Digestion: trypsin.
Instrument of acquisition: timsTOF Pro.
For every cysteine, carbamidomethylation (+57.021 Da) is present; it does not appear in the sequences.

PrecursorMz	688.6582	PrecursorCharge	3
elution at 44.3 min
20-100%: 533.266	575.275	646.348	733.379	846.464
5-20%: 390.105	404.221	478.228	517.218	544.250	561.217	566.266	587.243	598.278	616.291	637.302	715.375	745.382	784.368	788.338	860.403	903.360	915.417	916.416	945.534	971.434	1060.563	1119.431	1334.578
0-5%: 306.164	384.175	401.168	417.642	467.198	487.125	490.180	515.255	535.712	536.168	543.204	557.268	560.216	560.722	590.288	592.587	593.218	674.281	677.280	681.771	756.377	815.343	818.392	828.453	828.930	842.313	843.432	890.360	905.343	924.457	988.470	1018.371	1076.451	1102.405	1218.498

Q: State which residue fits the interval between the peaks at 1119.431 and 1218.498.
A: The separation is 99.067, consistent with valine (V) at residue mass 99.068.

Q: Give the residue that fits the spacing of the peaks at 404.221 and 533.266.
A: The gap equals 129.045 and corresponds to glutamate (E), which has a residue mass of 129.043.

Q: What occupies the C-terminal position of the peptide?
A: Residue: arginine (R).

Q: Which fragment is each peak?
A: y3+ +TQR 404.221, y4+ +E 533.266, y5+ +L 646.348, y6+ +S 733.379, y7+ +L 846.464, y8+ +V 945.534, y9+ +D 1060.563, y16++ 924.457, b5+ 517.218, b6+ +V 616.291, b8+ +NC 890.360, b10+ +ND 1119.431, b10++ 560.216, b11+ +V 1218.498, y4-H2O+ 515.255, y6-H2O+ 715.375, y7-H2O+ 828.453, b6-H2O+ 598.278, b10-NH3+ 1102.405, int(CND) 390.105, b10++ isotope 560.722

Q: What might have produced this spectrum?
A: TDDGKVNCNDVLSLETQR (0.99)
Apparently also in the isolation window: SGHGQVAFMCQDGIPSSER (3+, m/z 688.30): b5+ 467.198, b6+ 566.266, y5+ 575.275, b7+ 637.302, y7+ 745.382, b8+ 784.368, y8+ 860.403, y9+ 988.470